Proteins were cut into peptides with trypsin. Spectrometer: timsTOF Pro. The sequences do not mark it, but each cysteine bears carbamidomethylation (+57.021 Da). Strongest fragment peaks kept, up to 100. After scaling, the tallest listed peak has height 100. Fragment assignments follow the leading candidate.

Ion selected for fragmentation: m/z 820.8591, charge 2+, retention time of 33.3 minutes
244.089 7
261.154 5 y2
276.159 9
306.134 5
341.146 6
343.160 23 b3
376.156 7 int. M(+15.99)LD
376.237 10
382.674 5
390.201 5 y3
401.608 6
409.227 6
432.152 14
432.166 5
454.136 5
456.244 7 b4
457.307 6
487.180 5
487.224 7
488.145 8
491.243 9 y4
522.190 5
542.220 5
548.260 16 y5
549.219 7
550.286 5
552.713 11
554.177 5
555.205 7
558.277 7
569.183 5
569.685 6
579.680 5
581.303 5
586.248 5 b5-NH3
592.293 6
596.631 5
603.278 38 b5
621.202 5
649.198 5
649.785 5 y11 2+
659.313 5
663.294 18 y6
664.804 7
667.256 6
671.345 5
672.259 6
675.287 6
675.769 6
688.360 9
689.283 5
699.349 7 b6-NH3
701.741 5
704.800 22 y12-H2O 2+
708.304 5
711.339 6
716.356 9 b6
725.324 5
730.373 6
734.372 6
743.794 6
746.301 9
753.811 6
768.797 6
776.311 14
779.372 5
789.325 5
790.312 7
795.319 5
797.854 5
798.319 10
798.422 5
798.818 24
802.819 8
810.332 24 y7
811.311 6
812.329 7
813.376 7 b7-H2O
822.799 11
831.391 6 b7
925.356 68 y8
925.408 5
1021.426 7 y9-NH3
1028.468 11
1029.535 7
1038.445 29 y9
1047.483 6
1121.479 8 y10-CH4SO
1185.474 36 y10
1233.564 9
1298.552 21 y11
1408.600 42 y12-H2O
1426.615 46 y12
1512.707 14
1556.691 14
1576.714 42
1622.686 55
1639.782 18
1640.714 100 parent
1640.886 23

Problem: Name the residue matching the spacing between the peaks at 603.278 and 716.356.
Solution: The gap is 113.078, which matches leucine or isoleucine (L/I), residue mass 113.084.

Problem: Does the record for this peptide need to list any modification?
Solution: Yes. Present: oxidation on M5 and oxidation on M8.

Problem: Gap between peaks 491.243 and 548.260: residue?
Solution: The step is 57.017; glycine (G) has residue mass 57.021 and matches it.

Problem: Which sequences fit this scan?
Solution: VDQLM(+15.99)LDM(+15.99)DGTENK
Match confidence: 99%

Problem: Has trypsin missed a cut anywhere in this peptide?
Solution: The peptide contains none.

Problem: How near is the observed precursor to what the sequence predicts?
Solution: The m/z should be 820.8607 in theory, so the error is -2.0 ppm.

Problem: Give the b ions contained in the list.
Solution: b3, b4, b5, b6 and b7.

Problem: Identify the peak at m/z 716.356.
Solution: At m/z 716.356 the ion is b6, which denotes the first 6 residues (VDQLML), charge 1+.